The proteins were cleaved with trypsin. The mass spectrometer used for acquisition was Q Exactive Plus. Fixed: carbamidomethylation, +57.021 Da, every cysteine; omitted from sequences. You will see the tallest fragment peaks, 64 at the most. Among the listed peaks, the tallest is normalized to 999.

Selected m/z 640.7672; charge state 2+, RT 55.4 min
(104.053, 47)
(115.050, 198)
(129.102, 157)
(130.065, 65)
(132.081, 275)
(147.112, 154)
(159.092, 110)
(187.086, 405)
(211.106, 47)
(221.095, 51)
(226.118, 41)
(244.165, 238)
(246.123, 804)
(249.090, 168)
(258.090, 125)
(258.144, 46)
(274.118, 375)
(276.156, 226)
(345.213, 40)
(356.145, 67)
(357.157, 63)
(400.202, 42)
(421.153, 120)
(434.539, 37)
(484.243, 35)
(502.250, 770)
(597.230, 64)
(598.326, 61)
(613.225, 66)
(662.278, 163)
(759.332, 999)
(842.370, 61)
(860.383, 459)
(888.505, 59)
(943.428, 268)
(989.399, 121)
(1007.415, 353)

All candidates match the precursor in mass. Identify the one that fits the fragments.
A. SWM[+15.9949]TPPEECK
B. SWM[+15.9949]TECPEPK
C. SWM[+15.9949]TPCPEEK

SWM[+15.9949]TPCPEEK, choice C.

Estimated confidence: 99%
Interpreted peaks:
759.332	y6
246.123	a2
502.250	y4
860.383	y7
274.118	b2
1007.415	y8
276.156	y2
249.090	int M[+15.9949]T
662.278	y5
129.102	y1-H2O
147.112	y1
258.090	int PC
989.399	y8-H2O
421.153	b3
159.092	imm(W)
356.145	int PEE
613.225	int PCPEE
357.157	b3-CH4SO
842.370	y7-H2O
221.095	int M[+15.9949]T-CO
104.053	imm(M)
258.144	y2-H2O
484.243	y4-H2O